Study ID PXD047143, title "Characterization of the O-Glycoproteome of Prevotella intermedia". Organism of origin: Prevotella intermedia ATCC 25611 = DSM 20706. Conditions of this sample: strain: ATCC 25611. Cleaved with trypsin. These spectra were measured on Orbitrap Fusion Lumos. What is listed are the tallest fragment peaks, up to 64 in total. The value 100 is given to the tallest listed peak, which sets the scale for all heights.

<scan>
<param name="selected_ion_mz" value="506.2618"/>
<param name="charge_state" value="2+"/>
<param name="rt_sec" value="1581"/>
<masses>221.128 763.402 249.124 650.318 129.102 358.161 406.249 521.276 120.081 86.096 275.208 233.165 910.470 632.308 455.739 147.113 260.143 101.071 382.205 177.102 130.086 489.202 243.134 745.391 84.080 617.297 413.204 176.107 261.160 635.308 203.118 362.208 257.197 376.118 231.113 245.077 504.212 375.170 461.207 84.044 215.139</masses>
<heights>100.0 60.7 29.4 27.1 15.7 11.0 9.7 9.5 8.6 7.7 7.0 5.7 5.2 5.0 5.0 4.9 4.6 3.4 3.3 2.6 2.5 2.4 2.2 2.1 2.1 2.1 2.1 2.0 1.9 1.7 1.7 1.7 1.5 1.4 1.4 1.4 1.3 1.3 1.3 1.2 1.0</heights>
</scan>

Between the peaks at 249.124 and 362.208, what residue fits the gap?
That is a gap of 113.084, so it matches leucine or isoleucine (L/I) (residue mass 113.084).

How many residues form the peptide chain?
It contains 8 residues.

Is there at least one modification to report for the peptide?
Modifications to report: none.

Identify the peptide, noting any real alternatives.
* TFIEDMKK [99%]

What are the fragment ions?
y1 147.11, y2 275.21, y3 406.25, y4 521.28, y5 650.32, y6 763.40, y6++ 382.21, y7 910.47, y7++ 455.74, b2 249.12, b3 362.21, y1-H2O 129.10, y1-NH3 130.09, y2-H2O 257.20, y5-H2O 632.31, y6-H2O 745.39, b2-H2O 231.11, a2 221.13, internal-IE-CO 215.14, internal-FI-CO 233.17, internal-IE 243.13, internal-ED 245.08, internal-MK 260.14, internal-FI 261.16, internal-IED 358.16, internal-DMK 375.17, internal-EDM 376.12, internal-IEDM 489.20, internal-EDMK 504.21, imm(E-H2O) 84.04, imm(K-NH3) 84.08, imm(L/I) 86.10, imm(F) 120.08

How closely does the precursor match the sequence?
Calculated m/z: 506.2626; error: -1.6 ppm.

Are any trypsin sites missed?
Cleavage was missed after K7, for a total of 1.

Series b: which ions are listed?
b2 and b3.

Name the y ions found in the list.
y1, y2, y3, y4, y5, y6 and y7.